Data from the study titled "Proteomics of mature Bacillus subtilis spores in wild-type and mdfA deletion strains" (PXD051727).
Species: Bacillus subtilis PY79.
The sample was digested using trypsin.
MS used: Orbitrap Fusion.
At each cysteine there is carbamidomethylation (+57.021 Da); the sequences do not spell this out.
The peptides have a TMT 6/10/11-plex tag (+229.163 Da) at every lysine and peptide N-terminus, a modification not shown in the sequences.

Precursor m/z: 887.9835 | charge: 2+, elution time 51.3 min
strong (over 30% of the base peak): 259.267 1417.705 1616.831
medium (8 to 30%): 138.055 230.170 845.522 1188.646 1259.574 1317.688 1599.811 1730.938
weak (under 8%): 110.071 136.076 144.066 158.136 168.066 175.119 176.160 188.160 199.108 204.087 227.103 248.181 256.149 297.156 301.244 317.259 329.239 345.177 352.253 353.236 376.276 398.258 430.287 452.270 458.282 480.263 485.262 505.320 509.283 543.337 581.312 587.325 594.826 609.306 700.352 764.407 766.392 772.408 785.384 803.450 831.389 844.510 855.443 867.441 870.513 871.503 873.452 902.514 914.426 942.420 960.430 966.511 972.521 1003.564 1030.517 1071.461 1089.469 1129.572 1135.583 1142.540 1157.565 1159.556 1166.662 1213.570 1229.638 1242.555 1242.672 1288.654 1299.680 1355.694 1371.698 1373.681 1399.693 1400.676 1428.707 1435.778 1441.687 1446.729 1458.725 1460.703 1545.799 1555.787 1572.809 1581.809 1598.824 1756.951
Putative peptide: VEEGQTVYIEK and a sodium ion in place of a proton (+21.982 Da), position not fixed by the fragments [0.40]; else another sequence or form [0.60]
Measured neutral mass: 1773.952 Da
Fragment assignments: [(376.276, "y1"), (803.450, "y4"), (902.514, "y5"), (1003.564, "y6"), (1188.646, "y8"), (594.826, "y8^2"), (1317.688, "y9"), (1446.729, "y10"), (329.239, "b1"), (458.282, "b2"), (587.325, "b3"), (772.408, "b5"), (873.452, "b6"), (972.521, "b7"), (1135.583, "b8"), (1399.693, "b10"), (1299.680, "y9-H2O"), (1428.707, "y10-H2O"), (855.443, "b6-H2O"), (301.244, "a1"), (430.287, "a2"), (1371.698, "a10"), (136.076, "imm Y"), (230.170, "whole tag")]